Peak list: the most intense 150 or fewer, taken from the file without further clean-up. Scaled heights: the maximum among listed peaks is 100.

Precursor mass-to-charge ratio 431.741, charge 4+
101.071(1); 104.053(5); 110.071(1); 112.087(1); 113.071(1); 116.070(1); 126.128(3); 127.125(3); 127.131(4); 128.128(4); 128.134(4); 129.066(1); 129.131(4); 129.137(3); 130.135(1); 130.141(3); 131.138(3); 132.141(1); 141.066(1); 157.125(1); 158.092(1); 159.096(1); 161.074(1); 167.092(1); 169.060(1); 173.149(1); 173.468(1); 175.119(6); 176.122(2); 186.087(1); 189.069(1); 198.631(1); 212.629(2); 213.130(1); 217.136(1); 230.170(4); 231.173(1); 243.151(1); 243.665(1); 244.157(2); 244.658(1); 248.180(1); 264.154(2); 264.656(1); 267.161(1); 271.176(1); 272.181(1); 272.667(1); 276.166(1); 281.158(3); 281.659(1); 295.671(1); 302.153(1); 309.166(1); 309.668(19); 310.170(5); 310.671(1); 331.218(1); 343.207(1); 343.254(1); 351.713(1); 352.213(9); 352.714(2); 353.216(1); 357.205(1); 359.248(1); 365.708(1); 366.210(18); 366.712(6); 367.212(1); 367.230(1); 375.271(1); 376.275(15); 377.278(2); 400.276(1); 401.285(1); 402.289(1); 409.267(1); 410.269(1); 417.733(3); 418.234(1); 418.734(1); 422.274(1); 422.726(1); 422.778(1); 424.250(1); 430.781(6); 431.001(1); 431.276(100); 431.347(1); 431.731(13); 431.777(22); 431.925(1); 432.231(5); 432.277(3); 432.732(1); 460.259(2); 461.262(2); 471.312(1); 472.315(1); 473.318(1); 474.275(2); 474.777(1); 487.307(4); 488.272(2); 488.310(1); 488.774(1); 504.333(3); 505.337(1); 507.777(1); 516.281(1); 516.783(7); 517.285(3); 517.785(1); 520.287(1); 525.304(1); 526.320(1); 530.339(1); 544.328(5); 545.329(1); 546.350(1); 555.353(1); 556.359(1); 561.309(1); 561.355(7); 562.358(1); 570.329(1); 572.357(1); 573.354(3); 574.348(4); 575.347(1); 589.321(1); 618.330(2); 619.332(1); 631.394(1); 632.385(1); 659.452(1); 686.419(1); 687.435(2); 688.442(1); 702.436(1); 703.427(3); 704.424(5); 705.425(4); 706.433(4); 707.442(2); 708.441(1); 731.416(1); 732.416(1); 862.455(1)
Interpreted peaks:
y1	376.275
y2	504.333
y3	561.355
b1	424.250
b1^2	212.629
b2	561.309
b2^2	281.158
b3	618.330
b3^2	309.668
b4	731.416
b4^2	366.210
b5	862.455
b6^2	488.272
b7^2	516.783
y1-NH3	359.248
y2-NH3	487.307
y2-NH3^2	244.157
y3-NH3	544.328
y3-NH3^2	272.667
b4-H2O^2	357.205
b5-H2O^2	422.726
b7-H2O^2	507.777
int. GQ-CO	158.092
int. GM-CO	161.074
int. GQ	186.087
int. GM	189.069
int. GIM	302.153
immonium Q	101.071
immonium M	104.053
immonium H	110.071
cleaved tag	230.170
reporter ion	126.128
reporter ion	127.125
reporter ion	127.131
reporter ion	128.128
reporter ion	128.134
reporter ion	129.131
reporter ion	129.137
reporter ion	130.135
reporter ion	130.141
reporter ion	131.138
reporter ion+i	132.141
int. GQ-CO+i	159.096
b1^2+i	213.130
cleaved tag+i	231.173
y2-NH3^2+i	244.658
b2^2+i	281.659
b3^2+i	310.170
b3^2+2i	310.671
b4^2+i	366.712
b4^2+2i	367.212
y1+i	377.278
y2-NH3+i	488.310
b6^2+i	488.774
y2+i	505.337
b7^2+i	517.285
b7^2+2i	517.785
y3-NH3+i	545.329
y3+i	562.358
b3+i	619.332
b4+i	732.416
What it could be:
1) (tmt)-H(cam)HGIMIGMGQK(tmt) [85%]
2) (tmt)-HH(cam)GIMIGMGQK(tmt) [5%]
Modifications: a TMT 6/10/11-plex tag on the N-terminus, carbamidomethylation on H1 and a TMT 6/10/11-plex tag on K11 | Intensity explained: 41% | Backbone bonds with an ion: 10 of 10 | Source protein: Actin (CTHT_0062070, G0SE15) | Location: 40-50 | Taxon: Chaetomium thermophilum | Measured neutral mass: 1722.935 Da

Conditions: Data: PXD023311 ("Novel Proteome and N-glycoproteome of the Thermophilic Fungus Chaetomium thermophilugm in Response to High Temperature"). Sampled organism(s): Thermochaetoides thermophila. Digestion enzyme: trypsin. The instrument in this experiment was Q Exactive Plus; ions were fragmented by HCD.